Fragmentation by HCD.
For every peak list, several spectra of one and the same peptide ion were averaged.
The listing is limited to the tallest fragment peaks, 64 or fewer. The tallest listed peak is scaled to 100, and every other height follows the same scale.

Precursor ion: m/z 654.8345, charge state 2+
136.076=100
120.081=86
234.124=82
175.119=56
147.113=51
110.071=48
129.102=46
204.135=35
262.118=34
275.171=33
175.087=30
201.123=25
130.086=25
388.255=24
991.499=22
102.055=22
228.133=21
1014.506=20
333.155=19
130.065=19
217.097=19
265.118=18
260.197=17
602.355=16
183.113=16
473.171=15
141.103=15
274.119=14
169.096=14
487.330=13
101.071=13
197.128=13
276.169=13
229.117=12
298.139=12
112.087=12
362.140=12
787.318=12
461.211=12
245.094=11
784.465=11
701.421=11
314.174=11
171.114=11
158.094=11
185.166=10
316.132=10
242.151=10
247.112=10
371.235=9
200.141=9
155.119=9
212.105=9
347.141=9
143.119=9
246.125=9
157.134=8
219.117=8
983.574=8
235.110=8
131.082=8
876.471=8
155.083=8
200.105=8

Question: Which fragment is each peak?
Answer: [(147.113, "y1"), (204.135, "y2"), (275.171, "y3"), (388.255, "y4"), (487.330, "y5"), (602.355, "y6"), (701.421, "y7"), (262.118, "b2"), (333.155, "b3"), (461.211, "b4"), (129.102, "y1-H2O"), (130.086, "y1-NH3"), (371.235, "y4-NH3"), (784.465, "y8-CH4SO"), (245.094, "b2-NH3"), (316.132, "b3-NH3"), (234.124, "a2"), (242.151, "internal LAG"), (314.174, "internal VDV"), (347.141, "internal AQM[Oxidation]"), (362.140, "internal M[Oxidation]VD"), (101.071, "imm(Q)"), (120.081, "imm(F)")]

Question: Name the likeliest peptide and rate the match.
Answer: NFAQM[Oxidation]VDVLAGK
Match confidence: near certain

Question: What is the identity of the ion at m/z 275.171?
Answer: The identity of the m/z 275.171 peak is y3: the last 3 residues (AGK), charge 1+.

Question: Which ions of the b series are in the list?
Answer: b2, b3 and b4.

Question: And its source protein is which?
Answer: Xylose isomerase (xylA, P00944), residues 118 to 129.

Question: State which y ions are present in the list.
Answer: y1, y2, y3, y4, y5, y6 and y7.